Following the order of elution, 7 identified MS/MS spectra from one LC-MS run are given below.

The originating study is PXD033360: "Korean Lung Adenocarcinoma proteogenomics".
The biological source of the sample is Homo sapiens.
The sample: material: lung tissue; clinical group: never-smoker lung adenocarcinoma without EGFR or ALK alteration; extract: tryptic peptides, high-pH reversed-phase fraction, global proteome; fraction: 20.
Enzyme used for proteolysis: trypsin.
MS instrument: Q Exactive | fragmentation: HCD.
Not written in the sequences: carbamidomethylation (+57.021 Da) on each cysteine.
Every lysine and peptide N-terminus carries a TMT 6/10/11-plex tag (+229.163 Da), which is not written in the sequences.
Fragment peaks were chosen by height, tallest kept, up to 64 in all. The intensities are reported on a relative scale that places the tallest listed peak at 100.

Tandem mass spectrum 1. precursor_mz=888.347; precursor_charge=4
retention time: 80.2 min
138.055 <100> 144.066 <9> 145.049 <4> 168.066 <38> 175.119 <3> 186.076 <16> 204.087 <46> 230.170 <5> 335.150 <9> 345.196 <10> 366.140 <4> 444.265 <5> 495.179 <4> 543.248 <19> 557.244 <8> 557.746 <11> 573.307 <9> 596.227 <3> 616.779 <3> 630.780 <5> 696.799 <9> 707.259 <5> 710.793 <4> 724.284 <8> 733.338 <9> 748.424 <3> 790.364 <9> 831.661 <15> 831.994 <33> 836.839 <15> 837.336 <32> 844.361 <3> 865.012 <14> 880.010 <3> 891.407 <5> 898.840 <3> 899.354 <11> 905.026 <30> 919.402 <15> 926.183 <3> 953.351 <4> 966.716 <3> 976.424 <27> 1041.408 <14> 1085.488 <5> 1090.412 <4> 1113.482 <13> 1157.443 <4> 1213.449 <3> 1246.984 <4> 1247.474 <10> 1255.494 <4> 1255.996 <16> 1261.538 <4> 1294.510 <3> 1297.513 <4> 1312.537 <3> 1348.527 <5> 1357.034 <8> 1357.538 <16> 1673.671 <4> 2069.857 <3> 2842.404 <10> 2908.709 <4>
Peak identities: 138.055 = ox HexNAc fragment, 144.066 = ox HexNAc fragment, 168.066 = ox HexNAc-2H2O, 175.119 = y1, 186.076 = ox HexNAc-H2O, 204.087 = ox HexNAc, 230.170 = intact tag, 335.150 = y2, 345.196 = b1, 366.140 = ox HexHexNAc, 444.265 = b2, 495.179 = y3, 557.244 = b8^2+, 557.746 = b8^2+ isotope, 573.307 = b3, 596.227 = y4, 630.780 = b9^2+, 707.259 = y5-NH3, 710.793 = b10^2+, 724.284 = y5, 733.338 = b4, 790.364 = b5, 836.839 = b12^2+, 837.336 = Y0^3+, 891.407 = a6, 905.026 = Y1^3+, 919.402 = b6, 953.351 = y7, 976.424 = b7, 1085.488 = a8, 1090.412 = y8, 1113.482 = b8, 1255.494 = Y0^2+, 1357.034 = Y1^2+, 1357.538 = Y1^2+ isotope
Call: DVECGEGHFCHDNQTCCR plus an N-glycan near 1038 Da; its composition is open, taking the precursor as the M+2 isotope peak
How sure: probable

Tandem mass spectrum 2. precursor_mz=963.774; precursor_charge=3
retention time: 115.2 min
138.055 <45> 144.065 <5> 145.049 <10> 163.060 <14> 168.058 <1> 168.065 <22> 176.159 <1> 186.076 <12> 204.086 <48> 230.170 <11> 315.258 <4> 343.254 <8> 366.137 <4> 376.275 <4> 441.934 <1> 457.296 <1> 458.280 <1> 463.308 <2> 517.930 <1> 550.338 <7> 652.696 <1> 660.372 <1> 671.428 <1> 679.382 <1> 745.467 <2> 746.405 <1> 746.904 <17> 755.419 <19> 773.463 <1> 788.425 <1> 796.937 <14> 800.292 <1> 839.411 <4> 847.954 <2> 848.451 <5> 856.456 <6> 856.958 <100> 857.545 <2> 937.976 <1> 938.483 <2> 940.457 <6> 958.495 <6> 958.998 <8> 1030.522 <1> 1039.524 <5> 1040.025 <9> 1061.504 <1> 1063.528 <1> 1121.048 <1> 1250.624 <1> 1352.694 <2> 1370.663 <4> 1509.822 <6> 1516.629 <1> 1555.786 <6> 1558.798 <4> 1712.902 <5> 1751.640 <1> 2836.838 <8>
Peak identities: 138.055 = ox HexNAc fragment, 144.065 = ox HexNAc fragment, 168.065 = ox HexNAc-2H2O, 186.076 = ox HexNAc-H2O, 204.086 = ox HexNAc, 230.170 = intact tag, 315.258 = a1, 343.254 = b1, 366.137 = ox HexHexNAc, 376.275 = y1, 457.296 = b2, 463.308 = y2, 550.338 = y3, 671.428 = b4, 679.382 = y4, 755.419 = Y0^2+, 839.411 = y5, 856.958 = Y1^2+, 940.457 = y6, 958.495 = Y2^2+, 958.998 = Y2^2+ isotope, 1039.524 = Y3^2+, 1040.025 = Y3^2+ isotope, 1509.822 = Y0, 1712.902 = Y1
Call: LN[Glycan:HexNAc2Hex6]ITCESSK with an M+1 precursor
How sure: probable
From protein: Anoctamin-6 (ANO6, Q4KMQ2); Location: 360-368; Species: Homo sapiens

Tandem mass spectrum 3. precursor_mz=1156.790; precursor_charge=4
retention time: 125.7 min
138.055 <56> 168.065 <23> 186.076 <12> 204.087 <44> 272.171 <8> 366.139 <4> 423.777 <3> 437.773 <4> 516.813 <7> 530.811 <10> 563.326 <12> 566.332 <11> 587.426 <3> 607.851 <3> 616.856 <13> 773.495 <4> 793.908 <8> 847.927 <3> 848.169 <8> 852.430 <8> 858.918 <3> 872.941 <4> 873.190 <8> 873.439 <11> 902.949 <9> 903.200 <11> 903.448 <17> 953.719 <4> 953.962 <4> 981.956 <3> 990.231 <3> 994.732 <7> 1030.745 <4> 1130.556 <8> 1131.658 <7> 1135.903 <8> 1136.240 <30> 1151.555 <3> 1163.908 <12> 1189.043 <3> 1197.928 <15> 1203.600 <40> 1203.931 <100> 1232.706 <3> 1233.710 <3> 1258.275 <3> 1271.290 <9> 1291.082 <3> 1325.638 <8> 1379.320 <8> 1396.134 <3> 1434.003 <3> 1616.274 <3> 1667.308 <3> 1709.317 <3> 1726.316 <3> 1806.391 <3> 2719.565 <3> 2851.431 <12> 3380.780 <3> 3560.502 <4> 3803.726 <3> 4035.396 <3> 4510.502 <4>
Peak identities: 138.055 = ox HexNAc fragment, 168.065 = ox HexNAc-2H2O, 186.076 = ox HexNAc-H2O, 204.087 = ox HexNAc, 272.171 = y2, 366.139 = ox HexHexNAc, 437.773 = b4^2+, 530.811 = b5^2+, 563.326 = y10^2+, 566.332 = b6^2+, 587.426 = b1, 607.851 = b7-H2O^2+, 616.856 = b7^2+, 773.495 = b3, 793.908 = y14^2+, 902.949 = Y1^4+, 903.200 = Y1^4+ isotope, 903.448 = Y1^4+ 2nd isotope, 953.719 = Y2^4+, 953.962 = Y2^4+ isotope, 981.956 = y17^2+, 1131.658 = b6, 1135.903 = Y0^3+, 1136.240 = Y0^3+ isotope, 1203.600 = Y1^3+, 1203.931 = Y1^3+ isotope, 1232.706 = b7, 1233.710 = b7 isotope, 1271.290 = Y2^3+, 1379.320 = Y4^3+, 1616.274 = b25^2+
Call: KGETWATPN[Glycan:HexNAc2Hex5]CSEATCEGNNVISLRPR with an M+2 precursor
How sure: probable
From protein: Mucin-5AC (MUC5AC, P98088); Location: 4861-4886; Species: Homo sapiens

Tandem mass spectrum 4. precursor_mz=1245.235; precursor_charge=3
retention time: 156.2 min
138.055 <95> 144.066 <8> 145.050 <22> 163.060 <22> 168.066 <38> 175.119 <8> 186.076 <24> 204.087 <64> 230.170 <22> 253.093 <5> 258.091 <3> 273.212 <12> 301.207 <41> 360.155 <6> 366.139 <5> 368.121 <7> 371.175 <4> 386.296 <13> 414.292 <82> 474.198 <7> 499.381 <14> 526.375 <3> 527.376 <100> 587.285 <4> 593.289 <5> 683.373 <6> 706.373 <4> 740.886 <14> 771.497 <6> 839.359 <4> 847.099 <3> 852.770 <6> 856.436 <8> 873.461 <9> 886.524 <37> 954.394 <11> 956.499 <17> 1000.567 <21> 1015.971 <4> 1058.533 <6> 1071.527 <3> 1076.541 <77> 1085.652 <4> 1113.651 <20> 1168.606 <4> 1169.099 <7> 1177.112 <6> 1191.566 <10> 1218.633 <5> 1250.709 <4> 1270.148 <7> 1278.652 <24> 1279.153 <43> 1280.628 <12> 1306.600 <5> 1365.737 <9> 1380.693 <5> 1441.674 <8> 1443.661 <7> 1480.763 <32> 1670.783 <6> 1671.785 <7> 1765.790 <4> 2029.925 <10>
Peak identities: 138.055 = ox HexNAc fragment, 144.066 = ox HexNAc fragment, 168.066 = ox HexNAc-2H2O, 175.119 = y1, 186.076 = ox HexNAc-H2O, 204.087 = ox HexNAc, 230.170 = intact tag, 253.093 = int(HD), 258.091 = int(PC), 273.212 = a1, 301.207 = b1, 360.155 = int(PFD), 366.139 = ox HexHexNAc, 368.121 = int(HDD), 371.175 = int(PCL), 386.296 = a2, 414.292 = b2, 474.198 = int(PFDN), 499.381 = a3, 527.376 = b3, 587.285 = int(PFDNL), 683.373 = b10^2+, 740.886 = b11^2+, 771.497 = b5, 852.770 = Y1^3+, 856.436 = y7-NH3, 873.461 = y7, 886.524 = b6, 1000.567 = b7, 1085.652 = a8, 1113.651 = b8, 1177.112 = Y0^2+, 1250.709 = b9, 1278.652 = Y1^2+, 1279.153 = Y1^2+ isotope, 1365.737 = b10, 1480.763 = b11
Call: ALLPFDNLHDDPCLLTN[Glycan:HexNAc2Hex6]R with an M+2 precursor
How sure: probable

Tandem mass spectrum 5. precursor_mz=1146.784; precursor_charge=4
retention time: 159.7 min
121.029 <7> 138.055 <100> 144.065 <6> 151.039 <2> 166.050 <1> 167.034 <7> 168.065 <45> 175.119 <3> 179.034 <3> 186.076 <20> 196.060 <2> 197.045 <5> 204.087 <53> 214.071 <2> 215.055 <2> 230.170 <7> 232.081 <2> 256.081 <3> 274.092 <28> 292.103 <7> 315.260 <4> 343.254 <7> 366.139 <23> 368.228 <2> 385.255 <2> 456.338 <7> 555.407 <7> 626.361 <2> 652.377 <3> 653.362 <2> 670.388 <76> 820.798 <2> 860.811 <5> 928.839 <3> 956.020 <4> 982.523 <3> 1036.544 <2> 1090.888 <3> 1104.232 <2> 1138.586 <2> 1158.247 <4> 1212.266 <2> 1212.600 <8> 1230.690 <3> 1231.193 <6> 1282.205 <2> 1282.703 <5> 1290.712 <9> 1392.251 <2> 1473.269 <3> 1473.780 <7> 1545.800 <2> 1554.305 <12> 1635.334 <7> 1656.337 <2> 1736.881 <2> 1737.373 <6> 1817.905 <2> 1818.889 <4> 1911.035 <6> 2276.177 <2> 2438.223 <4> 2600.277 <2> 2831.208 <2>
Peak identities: 138.055 = ox HexNAc fragment, 144.065 = ox HexNAc fragment, 168.065 = ox HexNAc-2H2O, 175.119 = y1, 186.076 = ox HexNAc-H2O, 204.087 = ox HexNAc, 230.170 = intact tag, 274.092 = ox NeuAc-H2O, 292.103 = ox NeuAc, 315.260 = a1, 343.254 = b1, 366.139 = ox HexHexNAc, 368.228 = y3-NH3, 385.255 = y3, 456.338 = b2, 555.407 = b3, 652.377 = y6-H2O, 653.362 = y6-NH3, 670.388 = y6, 860.811 = Y1^3+, 982.523 = Y3^3+, 1036.544 = Y4^3+, 1290.712 = Y1^2+, 1392.251 = Y2^2+, 1473.269 = Y3^2+, 1473.780 = Y3^2+ isotope, 1554.305 = Y4^2+, 1635.334 = Y5^2+
Call: IIVPLNNREN[Glycan:HexNAc4Hex5NeuAc2]ISDPTSPLR with an M+2 precursor
How sure: probable
From protein: Immunoglobulin J chain (JCHAIN, P01591); Location: 62-80; Species: Homo sapiens

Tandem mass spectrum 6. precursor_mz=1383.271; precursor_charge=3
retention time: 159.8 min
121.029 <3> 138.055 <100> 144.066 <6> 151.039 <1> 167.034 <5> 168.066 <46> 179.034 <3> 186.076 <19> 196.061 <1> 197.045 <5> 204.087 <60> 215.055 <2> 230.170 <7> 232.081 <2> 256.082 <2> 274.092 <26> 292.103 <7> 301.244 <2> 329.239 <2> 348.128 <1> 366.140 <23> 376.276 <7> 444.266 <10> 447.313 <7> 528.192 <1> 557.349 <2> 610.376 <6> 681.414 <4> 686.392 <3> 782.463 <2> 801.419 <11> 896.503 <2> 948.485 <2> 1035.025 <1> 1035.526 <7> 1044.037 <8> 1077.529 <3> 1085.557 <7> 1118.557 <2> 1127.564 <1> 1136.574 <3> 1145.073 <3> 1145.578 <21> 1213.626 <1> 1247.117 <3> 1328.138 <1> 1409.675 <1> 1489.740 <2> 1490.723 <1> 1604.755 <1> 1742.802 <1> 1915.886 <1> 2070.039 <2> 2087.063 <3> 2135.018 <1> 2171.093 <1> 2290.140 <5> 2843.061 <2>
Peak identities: 138.055 = ox HexNAc fragment, 144.066 = ox HexNAc fragment, 168.066 = ox HexNAc-2H2O, 186.076 = ox HexNAc-H2O, 204.087 = ox HexNAc, 230.170 = intact tag, 301.244 = a1, 329.239 = b1, 366.140 = ox HexHexNAc, 376.276 = y1, 444.266 = b2, 447.313 = y2, 528.192 = ox Hex2HexNAc, 557.349 = b3, 610.376 = y3, 681.414 = y4, 686.392 = b4, 782.463 = y5, 801.419 = b5, 896.503 = y6, 948.485 = b6, 1044.037 = Y0^2+, 1077.529 = b7, 1145.578 = Y1^2+, 1247.117 = Y2^2+, 1328.138 = Y3^2+, 2087.063 = Y0, 2290.140 = Y1
Call: VDLEDFENNTAYAK, glycosylated (about 2061 Da of glycan, composition uncertain)
How sure: probable

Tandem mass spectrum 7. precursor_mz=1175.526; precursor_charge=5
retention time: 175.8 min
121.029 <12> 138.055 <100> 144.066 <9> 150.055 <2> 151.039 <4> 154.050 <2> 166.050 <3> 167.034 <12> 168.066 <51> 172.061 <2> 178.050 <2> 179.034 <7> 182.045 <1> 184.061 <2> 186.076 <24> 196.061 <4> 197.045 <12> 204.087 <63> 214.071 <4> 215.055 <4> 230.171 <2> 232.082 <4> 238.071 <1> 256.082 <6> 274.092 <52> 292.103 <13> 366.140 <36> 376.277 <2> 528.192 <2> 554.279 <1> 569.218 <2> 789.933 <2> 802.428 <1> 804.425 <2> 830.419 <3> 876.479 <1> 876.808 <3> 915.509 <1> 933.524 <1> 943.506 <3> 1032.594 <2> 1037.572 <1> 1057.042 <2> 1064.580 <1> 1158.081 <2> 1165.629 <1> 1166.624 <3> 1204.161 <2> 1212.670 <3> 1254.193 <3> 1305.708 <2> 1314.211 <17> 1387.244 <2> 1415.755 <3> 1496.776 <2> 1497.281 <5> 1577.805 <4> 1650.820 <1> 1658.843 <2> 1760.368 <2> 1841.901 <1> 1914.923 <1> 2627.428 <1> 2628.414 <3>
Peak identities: 138.055 = ox HexNAc fragment, 144.066 = ox HexNAc fragment, 168.066 = ox HexNAc-2H2O, 186.076 = ox HexNAc-H2O, 204.087 = ox HexNAc, 230.171 = intact tag, 274.092 = ox NeuAc-H2O, 292.103 = ox NeuAc, 366.140 = ox HexHexNAc, 528.192 = ox Hex2HexNAc, 554.279 = y4, 802.428 = b6-H2O, 804.425 = y6, 876.479 = Y1^3+, 876.808 = Y1^3+ isotope, 915.509 = b7-H2O, 933.524 = b7, 1032.594 = b8, 1064.580 = y8, 1165.629 = y9, 1212.670 = Y0^2+, 1314.211 = Y1^2+, 1387.244 = Y1+Fuc^2+, 1415.755 = Y2^2+, 1496.776 = Y3^2+, 1497.281 = Y3^2+ isotope, 1577.805 = Y4^2+, 1658.843 = Y5^2+, 2627.428 = Y1, 2628.414 = Y1 isotope
Call: LGSFEGLVNLTFIHLQHNR carrying about 3447 Da of N-glycan of unsettled composition, taking the precursor as the M+2 isotope peak
How sure: probable